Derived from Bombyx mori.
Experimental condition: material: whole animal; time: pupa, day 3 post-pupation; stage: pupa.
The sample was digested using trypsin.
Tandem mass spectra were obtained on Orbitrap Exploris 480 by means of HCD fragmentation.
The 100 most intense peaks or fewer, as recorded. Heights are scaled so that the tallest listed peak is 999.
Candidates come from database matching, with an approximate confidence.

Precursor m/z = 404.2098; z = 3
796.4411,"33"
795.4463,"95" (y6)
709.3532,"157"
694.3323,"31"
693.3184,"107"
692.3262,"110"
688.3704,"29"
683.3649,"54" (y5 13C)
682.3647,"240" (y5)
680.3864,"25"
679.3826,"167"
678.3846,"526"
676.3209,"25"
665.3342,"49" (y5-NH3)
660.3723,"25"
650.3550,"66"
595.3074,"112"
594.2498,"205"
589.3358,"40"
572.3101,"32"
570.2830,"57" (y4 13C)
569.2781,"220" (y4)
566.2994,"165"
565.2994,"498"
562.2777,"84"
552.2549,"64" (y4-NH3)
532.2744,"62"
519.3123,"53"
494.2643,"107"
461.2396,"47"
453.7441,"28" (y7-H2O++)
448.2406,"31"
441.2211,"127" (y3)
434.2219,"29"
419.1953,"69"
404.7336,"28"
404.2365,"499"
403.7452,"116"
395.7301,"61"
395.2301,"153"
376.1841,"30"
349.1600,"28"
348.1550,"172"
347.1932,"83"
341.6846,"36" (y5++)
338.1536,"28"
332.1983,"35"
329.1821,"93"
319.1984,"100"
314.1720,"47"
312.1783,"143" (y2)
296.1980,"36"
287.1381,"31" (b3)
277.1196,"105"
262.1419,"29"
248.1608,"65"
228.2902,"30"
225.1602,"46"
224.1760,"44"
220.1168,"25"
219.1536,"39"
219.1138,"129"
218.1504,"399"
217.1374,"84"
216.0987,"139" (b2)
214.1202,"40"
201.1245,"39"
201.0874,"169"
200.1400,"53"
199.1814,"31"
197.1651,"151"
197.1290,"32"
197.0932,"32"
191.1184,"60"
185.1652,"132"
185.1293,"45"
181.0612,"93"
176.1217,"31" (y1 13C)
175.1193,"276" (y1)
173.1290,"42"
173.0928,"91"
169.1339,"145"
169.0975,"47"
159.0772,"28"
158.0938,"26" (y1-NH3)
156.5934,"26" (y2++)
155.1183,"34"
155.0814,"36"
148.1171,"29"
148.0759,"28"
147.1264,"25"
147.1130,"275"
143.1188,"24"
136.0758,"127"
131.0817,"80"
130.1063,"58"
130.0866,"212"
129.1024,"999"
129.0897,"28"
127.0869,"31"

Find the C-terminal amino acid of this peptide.
Arginine, written R.

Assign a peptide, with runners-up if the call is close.
SQAEILQEHR [0.99]
Probably co-isolated: KLAFEAK [z=2] - 147.1130 is y1, 218.1504 is y2, 347.1932 is y3, 494.2643 is y4, 565.2994 is y5, 589.3358 is b5, 660.3723 is b6, 678.3846 is y6